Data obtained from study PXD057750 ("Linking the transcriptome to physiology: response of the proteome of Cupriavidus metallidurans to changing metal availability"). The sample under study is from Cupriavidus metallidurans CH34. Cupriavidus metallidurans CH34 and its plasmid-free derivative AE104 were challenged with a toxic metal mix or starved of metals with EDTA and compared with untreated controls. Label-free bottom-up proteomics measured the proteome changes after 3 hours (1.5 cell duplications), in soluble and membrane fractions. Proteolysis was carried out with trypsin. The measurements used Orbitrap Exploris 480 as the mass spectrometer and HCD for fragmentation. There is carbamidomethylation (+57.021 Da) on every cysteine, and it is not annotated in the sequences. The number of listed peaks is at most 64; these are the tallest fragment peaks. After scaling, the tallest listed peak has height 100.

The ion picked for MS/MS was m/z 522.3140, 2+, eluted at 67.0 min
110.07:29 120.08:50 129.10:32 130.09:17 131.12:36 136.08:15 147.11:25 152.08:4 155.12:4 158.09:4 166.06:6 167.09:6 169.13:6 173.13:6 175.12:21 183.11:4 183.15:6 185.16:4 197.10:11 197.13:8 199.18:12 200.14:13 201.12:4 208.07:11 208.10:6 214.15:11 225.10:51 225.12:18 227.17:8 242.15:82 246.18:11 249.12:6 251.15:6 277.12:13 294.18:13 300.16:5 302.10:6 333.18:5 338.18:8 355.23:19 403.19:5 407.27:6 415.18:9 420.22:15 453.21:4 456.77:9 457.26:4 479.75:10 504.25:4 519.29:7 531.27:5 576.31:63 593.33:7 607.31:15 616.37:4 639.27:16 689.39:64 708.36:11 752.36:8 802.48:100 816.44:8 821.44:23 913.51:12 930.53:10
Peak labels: y(1) at 175.12, y(3) at 333.18, y(4) at 420.22, y(5) at 519.29, y(6) at 576.31, y(7) at 689.39, y(8) at 802.48, y(9) at 930.53, b(2) at 242.15, b(3) at 355.23, y(1)-NH3 at 158.09, y(4)-NH3 at 403.19, y(9)-NH3 at 913.51, y(9)-H2O++ at 456.77, y(9)-NH3++ at 457.26, b(2)-NH3 at 225.12, a(2) at 214.15, internal LL-CO at 199.18, internal LL at 227.17
Candidate: IQLLGVSGTR, confident
Elemental formula: C45H82N14O14; Mass error: -0.0 ppm; Explained intensity: 46%; Bond coverage: 8 of 9; Organism: Cupriavidus metallidurans